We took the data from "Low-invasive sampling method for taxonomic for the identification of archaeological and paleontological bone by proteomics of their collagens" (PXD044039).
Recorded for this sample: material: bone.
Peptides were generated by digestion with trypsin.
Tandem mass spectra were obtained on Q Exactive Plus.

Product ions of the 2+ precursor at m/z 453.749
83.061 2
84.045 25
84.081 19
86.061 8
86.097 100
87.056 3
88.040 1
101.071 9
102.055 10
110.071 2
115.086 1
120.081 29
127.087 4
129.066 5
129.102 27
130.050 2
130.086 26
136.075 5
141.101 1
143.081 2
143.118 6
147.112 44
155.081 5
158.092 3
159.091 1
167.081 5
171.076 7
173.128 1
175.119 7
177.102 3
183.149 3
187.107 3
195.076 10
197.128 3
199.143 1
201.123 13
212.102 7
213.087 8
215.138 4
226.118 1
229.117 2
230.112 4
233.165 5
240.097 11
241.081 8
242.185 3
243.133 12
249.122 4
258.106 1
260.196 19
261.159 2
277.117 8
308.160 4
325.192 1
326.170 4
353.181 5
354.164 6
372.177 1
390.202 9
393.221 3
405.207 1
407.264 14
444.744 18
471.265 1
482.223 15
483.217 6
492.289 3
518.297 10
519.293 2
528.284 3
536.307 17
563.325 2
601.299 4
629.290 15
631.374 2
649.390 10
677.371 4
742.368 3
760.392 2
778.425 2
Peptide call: QEIEFLK
ID confidence: 99%
Next best: none close
Mods: none
Explained intensity: 75%
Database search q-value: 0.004
Specificity: one end was not made by the enzyme
Residues the ladder does not order: none
Identified fragments:
imm L/I: 86.10
y1: 147.11
imm F: 120.08
y1-H2O: 129.10
y1-NH3: 130.09
imm E-H2O: 84.05
imm K-NH3: 84.08
y2: 260.20
precursor-H2O++: 444.74
y4: 536.31
b4-H2O: 482.22
b5-H2O: 629.29
y3: 407.26
int. EI: 243.13
b2-H2O: 240.10
y5: 649.39
y4-H2O: 518.30
imm E: 102.06
a1: 101.07
int. IEF: 390.20
b2-NH3: 241.08
int. EF: 277.12
b3-NH3: 354.16
b3-H2O: 353.18
int. FL-CO: 233.17
int. EI-CO: 215.14
a2: 230.11
int. EF-CO: 249.12
y2-H2O: 242.19
b6-H2O: 742.37
int. FL: 261.16
y5-H2O: 631.37
b6: 760.39
y6: 778.43
int. EIE: 372.18
b2: 258.11